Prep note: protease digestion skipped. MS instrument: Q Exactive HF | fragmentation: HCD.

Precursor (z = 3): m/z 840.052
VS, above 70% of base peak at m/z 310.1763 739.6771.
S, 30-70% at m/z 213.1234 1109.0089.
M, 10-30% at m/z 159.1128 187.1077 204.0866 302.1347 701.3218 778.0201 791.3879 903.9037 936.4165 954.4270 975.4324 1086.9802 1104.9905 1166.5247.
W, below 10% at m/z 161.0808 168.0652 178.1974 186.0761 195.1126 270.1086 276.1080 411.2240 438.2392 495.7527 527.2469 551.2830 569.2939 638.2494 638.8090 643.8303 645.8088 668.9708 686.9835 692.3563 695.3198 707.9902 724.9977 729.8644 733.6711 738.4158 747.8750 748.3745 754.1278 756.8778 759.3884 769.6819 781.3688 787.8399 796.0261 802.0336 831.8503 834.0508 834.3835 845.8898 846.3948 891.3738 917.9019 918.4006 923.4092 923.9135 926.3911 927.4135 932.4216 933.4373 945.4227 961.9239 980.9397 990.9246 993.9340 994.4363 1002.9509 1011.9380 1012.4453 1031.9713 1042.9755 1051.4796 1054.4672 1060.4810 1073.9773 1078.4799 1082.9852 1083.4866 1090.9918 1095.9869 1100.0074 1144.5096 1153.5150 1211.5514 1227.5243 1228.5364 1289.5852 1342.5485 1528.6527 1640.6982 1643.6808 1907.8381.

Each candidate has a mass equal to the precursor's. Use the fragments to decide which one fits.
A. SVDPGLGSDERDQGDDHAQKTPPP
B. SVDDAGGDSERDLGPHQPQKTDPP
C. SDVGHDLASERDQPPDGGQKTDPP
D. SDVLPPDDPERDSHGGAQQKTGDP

Option: A; peptide: SVDPGLGSDERDQGDDHAQKTPPP. b and y ions that find a matching peak: 24 for A, 8 for B, 5 for C and 4 for D.

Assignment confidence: 0.99
Fragment assignments: 310.18: y3; 739.68: y21+++; 1109.01: y21++; 213.12: y2; 159.11: a2; 778.02: y22+++; 1104.99: b21++; 302.13: b3; 187.11: b2; 975.43: y18++; 1166.52: y22++; 834.38: precursor-NH3+++; 1060.48: y20++; 1051.48: y20-H2O++; 1054.47: b20++; 1228.54: b12; 1153.52: b22++; 569.29: b6; 411.22: y4; 1095.99: b21-H2O++; 834.05: precursor-H2O+++; 495.75: y9++; 846.39: y15++ 13C; 1100.01: y21-H2O++; 1528.65: b15; 195.11: y2-H2O; 1031.97: y19++; 527.25: internal-PGLGSD; 645.81: y12++; 438.24: y8++; 845.89: y15++; 270.11: internal-DPG; 1643.68: b16; 738.42: y7; 551.28: b6-H2O; 926.39: b18++; 1144.51: b22-H2O++; 781.37: y14++